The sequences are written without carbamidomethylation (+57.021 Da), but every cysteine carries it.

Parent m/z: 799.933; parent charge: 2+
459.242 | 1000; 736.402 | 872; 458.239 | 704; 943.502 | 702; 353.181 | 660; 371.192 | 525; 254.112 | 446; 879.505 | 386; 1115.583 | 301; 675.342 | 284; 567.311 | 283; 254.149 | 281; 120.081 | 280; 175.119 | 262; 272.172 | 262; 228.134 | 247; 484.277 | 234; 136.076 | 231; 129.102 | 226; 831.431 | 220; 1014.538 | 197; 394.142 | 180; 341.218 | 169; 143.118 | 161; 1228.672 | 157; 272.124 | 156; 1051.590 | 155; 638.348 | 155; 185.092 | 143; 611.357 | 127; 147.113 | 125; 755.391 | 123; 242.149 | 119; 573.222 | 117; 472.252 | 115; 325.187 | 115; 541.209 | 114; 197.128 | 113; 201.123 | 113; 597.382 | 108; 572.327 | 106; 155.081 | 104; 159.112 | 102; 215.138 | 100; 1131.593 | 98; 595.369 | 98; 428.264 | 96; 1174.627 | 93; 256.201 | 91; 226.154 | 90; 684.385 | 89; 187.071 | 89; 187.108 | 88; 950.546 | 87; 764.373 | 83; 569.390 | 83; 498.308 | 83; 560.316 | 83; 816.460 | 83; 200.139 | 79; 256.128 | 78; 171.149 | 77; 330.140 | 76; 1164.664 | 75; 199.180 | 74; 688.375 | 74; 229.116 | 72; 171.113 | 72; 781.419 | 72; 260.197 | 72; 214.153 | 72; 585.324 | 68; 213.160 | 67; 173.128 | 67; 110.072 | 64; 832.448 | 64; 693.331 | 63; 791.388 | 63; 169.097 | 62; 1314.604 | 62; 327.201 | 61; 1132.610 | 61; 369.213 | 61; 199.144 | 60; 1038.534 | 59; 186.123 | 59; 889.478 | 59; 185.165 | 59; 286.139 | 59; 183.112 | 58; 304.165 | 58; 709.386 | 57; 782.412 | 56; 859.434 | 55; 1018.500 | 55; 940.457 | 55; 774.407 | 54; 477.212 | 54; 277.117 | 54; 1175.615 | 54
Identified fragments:
175.12 → y1
272.17 → y2
428.26 → y4
943.50 → y9
472.25 → y9^2
1014.54 → y10
1115.58 → y11
1228.67 → y12
185.09 → b2
272.12 → b3
371.19 → b4
484.28 → b5
585.32 → b6
879.51 → y9-64
950.55 → y10-64
1051.59 → y11-64
254.11 → b3-18
353.18 → b4-18
567.31 → b6-18
638.35 → b7-18
254.15 → internal-GVP
Top hit: (ac)-AASVLTAPM(ox)ASIGVPR
Probability: 0.99
Other candidates: none found
Calculated monoisotopic mass: 1597.8498 Da
Intensity explained: 37%
Bond coverage: 9 of 15
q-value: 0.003

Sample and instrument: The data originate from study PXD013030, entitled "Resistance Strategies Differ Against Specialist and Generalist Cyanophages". The proteins had been digested by trypsin. Which instrument and fragmentation? Q Exactive and HCD.